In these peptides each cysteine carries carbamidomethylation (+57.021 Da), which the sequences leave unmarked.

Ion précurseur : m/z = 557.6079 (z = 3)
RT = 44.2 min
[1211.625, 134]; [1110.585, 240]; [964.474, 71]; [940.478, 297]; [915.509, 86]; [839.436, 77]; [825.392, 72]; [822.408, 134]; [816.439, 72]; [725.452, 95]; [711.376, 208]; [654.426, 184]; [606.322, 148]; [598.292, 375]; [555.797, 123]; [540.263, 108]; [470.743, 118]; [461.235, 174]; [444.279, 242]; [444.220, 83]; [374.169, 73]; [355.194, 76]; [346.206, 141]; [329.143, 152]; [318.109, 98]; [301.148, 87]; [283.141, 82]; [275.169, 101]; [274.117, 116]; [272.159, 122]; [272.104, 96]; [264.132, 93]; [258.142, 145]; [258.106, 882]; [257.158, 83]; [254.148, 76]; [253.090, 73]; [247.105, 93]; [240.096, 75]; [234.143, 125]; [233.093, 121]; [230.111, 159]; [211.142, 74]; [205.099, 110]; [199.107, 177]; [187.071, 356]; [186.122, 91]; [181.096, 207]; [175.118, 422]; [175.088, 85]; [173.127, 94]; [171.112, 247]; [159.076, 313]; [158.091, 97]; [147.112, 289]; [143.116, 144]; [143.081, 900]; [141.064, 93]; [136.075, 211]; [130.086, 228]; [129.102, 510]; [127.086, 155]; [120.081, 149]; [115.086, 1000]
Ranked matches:
#1 AADAMTGLTQLHDAQK: almost certain
Modifications: none
Chemical formula: C69H115N21O25S
Share of listed intensity explained: 71%
Taxon: Nitrospira moscoviensis
Neutral mass: 1669.802 Da
Residues whose order the peaks leave open: G7-L8
Fragment assignments: 147.11 -> y1 | 275.17 -> y2 | 346.21 -> y3 | 461.24 -> y4 | 598.29 -> y5 | 711.38 -> y6 | 839.44 -> y7 | 940.48 -> y8 | 470.74 -> y8++ | 1110.59 -> y10 | 555.80 -> y10++ | 1211.63 -> y11 | 606.32 -> y11++ | 143.08 -> b2 | 258.11 -> b3 | 329.14 -> b4 | 129.10 -> y1-H2O | 130.09 -> y1-NH3 | 257.16 -> y2-H2O | 258.14 -> y2-NH3 | 822.41 -> y7-NH3 | 240.10 -> b3-H2O | 115.09 -> a2 | 230.11 -> a3 | 301.15 -> a4 | 141.06 -> int TG-H2O | 143.12 -> int GL-CO | 159.08 -> int TG | 171.11 -> int GL | 187.07 -> int AD | 205.10 -> int MT-CO | 233.09 -> int MT | 253.09 -> int HD | 254.15 -> int TGL-H2O | 272.16 -> int TGL | 318.11 -> int DAM

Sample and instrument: Biological source: Nitrospira moscoviensis. Sample conditions: run type: fraction series; strain: M-1; genome: NZ_CP011801.1; material: cells; medium: NOB mineral salts medium with nitrite; setting: membrane bioreactor, steady state; extract: soluble protein fraction, high pH reversed-phase fractionated; fraction: high pH fraction 4. Proteolysis: trypsin. Measured on Q Exactive.